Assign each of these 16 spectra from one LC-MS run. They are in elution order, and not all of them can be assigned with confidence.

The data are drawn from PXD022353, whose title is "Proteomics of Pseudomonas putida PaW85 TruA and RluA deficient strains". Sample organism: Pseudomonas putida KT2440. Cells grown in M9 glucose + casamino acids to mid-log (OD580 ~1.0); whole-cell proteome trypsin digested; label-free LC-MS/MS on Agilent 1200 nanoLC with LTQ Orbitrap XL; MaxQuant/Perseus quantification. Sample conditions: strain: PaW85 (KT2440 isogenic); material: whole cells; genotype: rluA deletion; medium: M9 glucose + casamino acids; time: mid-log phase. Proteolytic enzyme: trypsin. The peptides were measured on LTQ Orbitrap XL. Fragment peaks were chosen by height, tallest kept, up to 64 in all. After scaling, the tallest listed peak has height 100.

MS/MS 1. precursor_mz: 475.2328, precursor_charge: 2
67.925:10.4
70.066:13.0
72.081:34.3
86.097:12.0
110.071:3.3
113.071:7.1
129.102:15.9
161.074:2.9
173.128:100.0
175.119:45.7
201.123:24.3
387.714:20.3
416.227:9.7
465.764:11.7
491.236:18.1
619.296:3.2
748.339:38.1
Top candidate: SIEQGMQR with an M+1 precursor
Probability: 99%
Alternative assignments: n/a
Calculated monoisotopic mass: 947.4495 Da; Backbone bonds with an ion: 4 of 7; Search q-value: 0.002
Interpreted peaks:
175.119,y(1)
491.236,y(4)
619.296,y(5)
748.339,y(6)
201.123,b(2)
173.128,a(2)
86.097,immonium L/I

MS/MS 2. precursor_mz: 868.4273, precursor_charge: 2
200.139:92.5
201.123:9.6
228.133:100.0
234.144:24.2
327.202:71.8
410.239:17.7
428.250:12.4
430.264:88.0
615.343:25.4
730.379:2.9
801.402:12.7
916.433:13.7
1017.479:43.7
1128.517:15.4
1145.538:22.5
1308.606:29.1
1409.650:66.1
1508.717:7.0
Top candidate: NLVTYQTDAN[Deamidated]GQPVSK
Probability: 98%
Alternative assignments: n/a
Calculated monoisotopic mass: 1734.8424 Da; Backbone bonds with an ion: 10 of 15; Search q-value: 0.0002
Interpreted peaks:
234.144,y(2)
430.264,y(4)
615.343,y(6)
801.402,y(8)
916.433,y(9)
1017.479,y(10)
1145.538,y(11)
1308.606,y(12)
1409.650,y(13)
1508.717,y(14)
228.133,b(2)
327.202,b(3)
428.250,b(4)
1128.517,y(11)-NH3
410.239,b(4)-H2O
200.139,a(2)
201.123,int(VT)

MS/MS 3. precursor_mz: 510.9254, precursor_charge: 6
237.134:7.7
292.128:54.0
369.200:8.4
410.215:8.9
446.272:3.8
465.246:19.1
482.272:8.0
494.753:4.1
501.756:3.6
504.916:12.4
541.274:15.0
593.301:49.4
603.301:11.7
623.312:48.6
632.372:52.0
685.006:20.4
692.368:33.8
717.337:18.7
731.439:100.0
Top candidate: HVEVQVLSDGQGNAIHLGDRDC[Carbamidomethyl]SLQRR with an M+1 precursor
Probability: 85%
Alternative assignments: n/a
Calculated monoisotopic mass: 3058.5115 Da; Backbone bonds with an ion: 8 of 26; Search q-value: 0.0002
Interpreted peaks:
410.215,y(6)²⁺
504.916,y(12)³⁺
623.312,y(16)³⁺
685.006,y(18)³⁺
237.134,b(2)
465.246,b(4)
593.301,b(5)
692.368,b(6)

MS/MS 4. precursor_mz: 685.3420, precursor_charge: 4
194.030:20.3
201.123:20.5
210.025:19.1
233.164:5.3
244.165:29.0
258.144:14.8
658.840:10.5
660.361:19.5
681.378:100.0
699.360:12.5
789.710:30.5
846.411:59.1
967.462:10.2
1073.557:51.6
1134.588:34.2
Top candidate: SLGIAADFHEKHDVHIHMPEGATPK with an M+1 precursor
Probability: 90%
Alternative assignments: n/a
Calculated monoisotopic mass: 2736.3442 Da; Backbone bonds with an ion: 7 of 24; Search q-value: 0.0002
Interpreted peaks:
244.165,y(2)
699.360,y(7)
967.462,y(9)
658.840,y(12)²⁺
789.710,y(21)³⁺
846.411,y(23)³⁺
201.123,b(2)
258.144,b(3)

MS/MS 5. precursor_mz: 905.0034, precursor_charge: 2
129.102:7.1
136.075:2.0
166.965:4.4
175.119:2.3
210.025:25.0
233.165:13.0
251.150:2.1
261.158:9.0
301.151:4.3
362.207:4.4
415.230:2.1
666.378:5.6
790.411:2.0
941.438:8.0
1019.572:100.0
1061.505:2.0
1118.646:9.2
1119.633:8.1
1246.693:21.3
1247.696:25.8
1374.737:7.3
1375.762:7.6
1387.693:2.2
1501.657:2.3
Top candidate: FITAQGAVPGIQLAHAGR with an M+2 precursor
Probability: 90%
Alternative assignments: n/a
Calculated monoisotopic mass: 1805.9901 Da; Backbone bonds with an ion: 7 of 17; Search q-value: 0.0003
Interpreted peaks:
175.119,y(1)
1019.572,y(10)
1118.646,y(11)
1246.693,y(13)
1374.737,y(14)
261.158,b(2)
362.207,b(3)
415.230,b(4)-H2O
233.165,a(2)
301.151,int(TAQ)
1247.696,y(13) 13C

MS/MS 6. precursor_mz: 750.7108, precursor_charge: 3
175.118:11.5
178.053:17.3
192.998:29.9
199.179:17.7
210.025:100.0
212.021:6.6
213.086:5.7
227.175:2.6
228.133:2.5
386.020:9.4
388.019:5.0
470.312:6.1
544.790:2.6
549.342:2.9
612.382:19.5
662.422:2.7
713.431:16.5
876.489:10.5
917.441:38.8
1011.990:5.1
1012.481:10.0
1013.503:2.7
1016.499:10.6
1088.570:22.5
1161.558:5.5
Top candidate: LLEDDKHYFPDYTAAPVVR with an M+1 precursor
Probability: 90%
Alternative assignments: n/a
Calculated monoisotopic mass: 2248.1164 Da; Backbone bonds with an ion: 7 of 18; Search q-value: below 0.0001
Interpreted peaks:
175.118,y(1)
470.312,y(4)
612.382,y(6)
713.431,y(7)
876.489,y(8)
1088.570,y(10)
544.790,y(10)²⁺
1011.990,y(17)²⁺
227.175,b(2)
1161.558,b(9)
199.179,a(2)

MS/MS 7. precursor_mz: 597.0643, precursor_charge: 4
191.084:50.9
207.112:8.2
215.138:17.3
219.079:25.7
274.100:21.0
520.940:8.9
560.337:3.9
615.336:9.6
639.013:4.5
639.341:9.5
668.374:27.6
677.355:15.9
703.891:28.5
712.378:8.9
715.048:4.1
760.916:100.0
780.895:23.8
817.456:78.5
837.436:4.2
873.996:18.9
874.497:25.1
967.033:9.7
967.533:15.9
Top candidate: AM[Oxidation]FSGEIINASEGRPVLHTALR
Probability: 70%
Alternative assignments: SMFSGEIINASEGRPVLHTALR (confidence 15%)
The fragments do not clearly separate these candidates.
Interpreted peaks (top candidate):
560.337,y(10)²⁺
668.374,y(12)²⁺
703.891,y(13)²⁺
760.916,y(14)²⁺
817.456,y(15)²⁺
873.996,y(16)²⁺
967.033,y(18)²⁺
219.079,b(2)
191.084,a(2)
274.100,int(SGE)
874.497,y(16)²⁺ 13C
967.533,y(18)²⁺ 13C

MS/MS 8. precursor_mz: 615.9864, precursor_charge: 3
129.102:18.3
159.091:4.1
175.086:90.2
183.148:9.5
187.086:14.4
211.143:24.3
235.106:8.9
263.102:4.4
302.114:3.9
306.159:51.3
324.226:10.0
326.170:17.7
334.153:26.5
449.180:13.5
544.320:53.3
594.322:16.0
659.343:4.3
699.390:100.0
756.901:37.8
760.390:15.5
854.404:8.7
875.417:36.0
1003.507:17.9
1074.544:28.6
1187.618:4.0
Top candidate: FWDPLLAKDTN[Deamidated]GALQR
Probability: 99%
Alternative assignments: n/a
Calculated monoisotopic mass: 1844.9421 Da; Backbone bonds with an ion: 9 of 15; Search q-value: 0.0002
Interpreted peaks:
544.320,y(5)
659.343,y(6)
760.390,y(7)
875.417,y(8)
1003.507,y(9)
1074.544,y(10)
594.322,y(11)²⁺
699.390,y(13)²⁺
756.901,y(14)²⁺
334.153,b(2)
449.180,b(3)
1187.618,b(10)
306.159,a(2)
183.148,int(PL-CO)
211.143,int(PL)
302.114,int(WD)
324.226,int(PLL)
326.170,int(DPL)
159.091,immonium W

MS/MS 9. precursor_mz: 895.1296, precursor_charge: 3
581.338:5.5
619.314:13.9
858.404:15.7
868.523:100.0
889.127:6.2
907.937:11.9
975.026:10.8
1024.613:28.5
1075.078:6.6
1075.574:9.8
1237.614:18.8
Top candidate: ANGYQSLHTTLFGMHGVPIEIQIR with an M+1 precursor
Probability: 85%
Alternative assignments: n/a
Calculated monoisotopic mass: 2681.3748 Da; Backbone bonds with an ion: 6 of 23; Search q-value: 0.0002
Interpreted peaks:
868.523,y(7)
1024.613,y(9)
581.338,y(10)²⁺
975.026,y(17)²⁺
1075.078,y(19)²⁺
858.404,b(16)²⁺
907.937,b(17)²⁺
889.127,precursor-NH3³⁺
1075.574,y(19)²⁺ 13C

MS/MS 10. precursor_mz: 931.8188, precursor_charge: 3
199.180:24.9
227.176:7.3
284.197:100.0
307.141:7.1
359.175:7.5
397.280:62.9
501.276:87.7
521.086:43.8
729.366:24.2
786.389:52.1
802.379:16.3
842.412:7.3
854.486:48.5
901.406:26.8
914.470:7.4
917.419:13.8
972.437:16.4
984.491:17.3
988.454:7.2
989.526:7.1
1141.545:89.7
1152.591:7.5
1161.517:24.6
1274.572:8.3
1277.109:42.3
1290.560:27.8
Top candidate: GLLLLPHYLTEASQDGVAAHVEAVC[Carbamidomethyl]K with an M+2 precursor
Probability: 60%
Alternative assignments: n/a
Interpreted peaks:
307.141,y(2)
842.412,y(7)
984.491,y(9)
1141.545,y(21)²⁺
284.197,b(3)
397.280,b(4)

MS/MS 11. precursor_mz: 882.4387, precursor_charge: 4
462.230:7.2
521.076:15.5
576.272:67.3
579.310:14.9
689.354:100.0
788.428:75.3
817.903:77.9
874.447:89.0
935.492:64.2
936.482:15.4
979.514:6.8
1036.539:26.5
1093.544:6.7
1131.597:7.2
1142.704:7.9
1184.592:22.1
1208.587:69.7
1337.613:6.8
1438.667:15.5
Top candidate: AIKDIKEQEVYMGEIPLMTEN[Deamidated]GTFVINGTER
Probability: 90%
Alternative assignments: n/a
Calculated monoisotopic mass: 3525.7371 Da; Backbone bonds with an ion: 11 of 30; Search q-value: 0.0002
Interpreted peaks:
462.230,y(4)
576.272,y(5)
689.354,y(6)
788.428,y(7)
935.492,y(8)
1036.539,y(9)
1208.587,y(11)
1438.667,y(13)
817.903,b(14)²⁺
874.447,b(15)²⁺
979.514,b(17)²⁺

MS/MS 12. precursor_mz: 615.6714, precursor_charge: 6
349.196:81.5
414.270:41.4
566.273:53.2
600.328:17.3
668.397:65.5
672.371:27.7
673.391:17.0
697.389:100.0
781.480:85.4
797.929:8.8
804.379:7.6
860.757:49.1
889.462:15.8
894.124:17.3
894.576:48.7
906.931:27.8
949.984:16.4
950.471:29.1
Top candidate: SIKPEILILVGLC[Carbamidomethyl]THLGC[Carbamidomethyl]SPTFRPEVAPADLGPK with an M+3 precursor
Probability: 90%
Alternative assignments: n/a
Calculated monoisotopic mass: 3684.9735 Da; Backbone bonds with an ion: 9 of 33; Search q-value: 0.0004
Interpreted peaks:
414.270,y(4)
600.328,y(6)
697.389,y(7)
349.196,y(7)²⁺
797.929,y(15)²⁺
949.984,y(18)²⁺
860.757,y(24)³⁺
668.397,b(6)
781.480,b(7)
894.576,b(8)

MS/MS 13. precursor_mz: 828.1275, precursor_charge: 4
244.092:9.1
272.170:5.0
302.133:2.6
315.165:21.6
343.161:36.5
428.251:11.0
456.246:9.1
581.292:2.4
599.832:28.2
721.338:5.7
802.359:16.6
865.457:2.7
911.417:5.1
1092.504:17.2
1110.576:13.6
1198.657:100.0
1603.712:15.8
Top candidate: SVDFSVMTEQPGDTPIPVMSFMGNAEMHPR with an M+2 precursor
Probability: 60%
Alternative assignments: n/a
Interpreted peaks:
272.170,y(2)
911.417,y(8)
1603.712,y(14)
802.359,y(14)²⁺
1092.504,y(20)²⁺
302.133,b(3)
581.292,int(PGDTPI)

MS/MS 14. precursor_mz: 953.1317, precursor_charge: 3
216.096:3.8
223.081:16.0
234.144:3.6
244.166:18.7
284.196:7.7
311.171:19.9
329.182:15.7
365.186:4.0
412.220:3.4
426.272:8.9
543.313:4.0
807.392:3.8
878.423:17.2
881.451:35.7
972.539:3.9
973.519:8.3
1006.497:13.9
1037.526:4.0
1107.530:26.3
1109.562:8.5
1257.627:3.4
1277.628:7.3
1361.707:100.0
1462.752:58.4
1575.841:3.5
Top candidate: LVGM[Oxidation]GASIDELTQSC[Carbamidomethyl]GLTQAEAELMSK with an M+2 precursor
Probability: 90%
Alternative assignments: n/a
Calculated monoisotopic mass: 2854.3398 Da; Backbone bonds with an ion: 7 of 26; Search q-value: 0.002
Interpreted peaks:
234.144,y(2)
365.186,y(3)
807.392,y(7)
878.423,y(8)
1006.497,y(9)
1107.530,y(10)
1277.628,y(12)

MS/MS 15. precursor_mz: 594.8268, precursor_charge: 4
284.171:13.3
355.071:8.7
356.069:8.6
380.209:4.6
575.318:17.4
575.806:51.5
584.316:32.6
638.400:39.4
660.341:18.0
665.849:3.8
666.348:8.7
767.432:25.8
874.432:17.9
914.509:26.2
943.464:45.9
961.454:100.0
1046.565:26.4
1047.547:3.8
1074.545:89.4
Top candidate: QHPHIGLSTLTYLFEGAILHK with an M+1 precursor
Probability: 90%
Alternative assignments: n/a
Calculated monoisotopic mass: 2374.2798 Da; Backbone bonds with an ion: 5 of 20; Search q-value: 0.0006
Interpreted peaks:
284.171,y(2)
638.400,y(6)
767.432,y(7)
914.509,y(8)
660.341,b(18)³⁺
1046.565,b(19)²⁺
584.316,b(11)-H2O²⁺
665.849,b(12)-H2O²⁺
666.348,b(12)-NH3²⁺

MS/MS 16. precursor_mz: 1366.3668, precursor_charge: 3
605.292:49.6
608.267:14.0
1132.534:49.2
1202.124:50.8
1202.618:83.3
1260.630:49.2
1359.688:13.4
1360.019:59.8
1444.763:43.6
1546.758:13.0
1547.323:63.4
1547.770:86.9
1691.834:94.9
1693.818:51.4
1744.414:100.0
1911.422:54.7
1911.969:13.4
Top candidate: YTTNQPIAIHEFLYPLVQGYDSVALKADVELGGTDQK with an M+3 precursor
Probability: 45%
Alternative assignments: YTSQQPIAIHEFLYPLVQGYDSVALKADVELGGTDQK with an M+3 precursor (confidence 15%)
The fragments do not clearly separate these candidates.
Interpreted peaks (top candidate):
605.292,y(6)
1132.534,y(11)
1260.630,y(12)
1444.763,y(14)
1202.124,y(23)²⁺
1546.758,y(28)²⁺
608.267,b(5)
1691.834,b(14)
1359.688,precursor-NH3³⁺
1202.618,y(23)²⁺ 13C
1360.019,precursor-NH3³⁺ 13C